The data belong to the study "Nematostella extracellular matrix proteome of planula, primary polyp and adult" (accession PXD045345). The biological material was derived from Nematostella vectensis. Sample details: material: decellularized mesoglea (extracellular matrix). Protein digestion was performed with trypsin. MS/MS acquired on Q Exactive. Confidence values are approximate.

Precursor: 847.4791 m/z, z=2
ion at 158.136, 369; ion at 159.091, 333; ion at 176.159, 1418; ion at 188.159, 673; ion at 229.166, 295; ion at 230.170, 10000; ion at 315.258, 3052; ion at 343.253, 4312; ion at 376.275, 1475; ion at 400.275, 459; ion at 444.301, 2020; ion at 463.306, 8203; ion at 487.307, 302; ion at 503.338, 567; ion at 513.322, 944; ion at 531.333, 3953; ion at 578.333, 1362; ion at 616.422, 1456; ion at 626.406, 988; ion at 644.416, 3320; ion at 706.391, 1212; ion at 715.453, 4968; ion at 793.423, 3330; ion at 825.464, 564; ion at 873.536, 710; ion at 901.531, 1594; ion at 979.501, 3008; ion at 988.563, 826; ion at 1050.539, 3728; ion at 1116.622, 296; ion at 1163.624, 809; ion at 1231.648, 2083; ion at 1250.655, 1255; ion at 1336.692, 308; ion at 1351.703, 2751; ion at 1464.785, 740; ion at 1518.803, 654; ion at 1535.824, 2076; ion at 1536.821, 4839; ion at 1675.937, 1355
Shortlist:
* (tmt)-ITSIAWSQDSK(tmt) [very high, 99%]
Monoisotopic mass: 1692.9452 Da
Mass error: -0.9 ppm
Cleavages seen: 10 of 10
From protein: Actin-interacting protein 1 (NEMVEDRAFT_v1g164461, A7RZB4)
Measured neutral mass: 1692.944 Da
Order not shown by the fragments: none
Marked peaks:
159.091	imm W
230.170	tag ion
315.258	a1
343.253	b1
376.275	y1
444.301	b2
463.306	y2
503.338	a3
513.322	b3-H2O
531.333	b3
578.333	y3
616.422	a4
626.406	b4-H2O
644.416	b4
706.391	y4
715.453	b5
793.423	y5
873.536	a6
901.531	b6
979.501	y6
988.563	b7
1050.539	y7
1116.622	b8
1163.624	y8
1231.648	b9
1250.655	y9
1351.703	y10